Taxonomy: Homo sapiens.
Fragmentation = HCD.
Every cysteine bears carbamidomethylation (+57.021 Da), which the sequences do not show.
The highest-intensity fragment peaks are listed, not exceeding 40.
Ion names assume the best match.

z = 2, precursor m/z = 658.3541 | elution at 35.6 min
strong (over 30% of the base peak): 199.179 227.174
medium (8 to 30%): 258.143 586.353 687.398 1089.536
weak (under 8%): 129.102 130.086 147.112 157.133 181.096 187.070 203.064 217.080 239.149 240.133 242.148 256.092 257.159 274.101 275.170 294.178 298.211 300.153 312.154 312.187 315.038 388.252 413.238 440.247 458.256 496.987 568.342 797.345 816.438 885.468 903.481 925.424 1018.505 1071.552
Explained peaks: y1 +K (147.112); y2 +Q (275.170); y3 +I (388.252); y5 +PT (586.353); y6 +T (687.398); y7 +E (816.438); y8 +S (903.481); y9 +D (1018.505); y10 +A (1089.536); b2 +LI (227.174); b3 +A (298.211); b4 +D (413.238); y1-H2O (129.102); y1-NH3 (130.086); y2-H2O (257.159); y2-NH3 (258.143); y5-H2O (568.342); y8-H2O (885.468); a2 (199.179); int(AD) (187.070); int(DS) (203.064); int(SE) (217.080); int(IQ) (242.148); int(ADS-H2O) (256.092); int(ADS) (274.101); int(PTI-H2O) (294.178); int(IAD) (300.153); int(PTI) (312.187); int(PTIQ) (440.247)
Assignment: LIADSETPTIQK - confident
Modifications: none
Theoretical neutral mass: 1314.7031 Da
Precursor mass error: -7.2 ppm
Backbone bonds with an ion: 9 of 11
Source protein: Tumor necrosis factor ligand superfamily member 13B (TNFSF13B, Q9Y275)
Protein's organism: Homo sapiens
Measured neutral mass: 1314.694 Da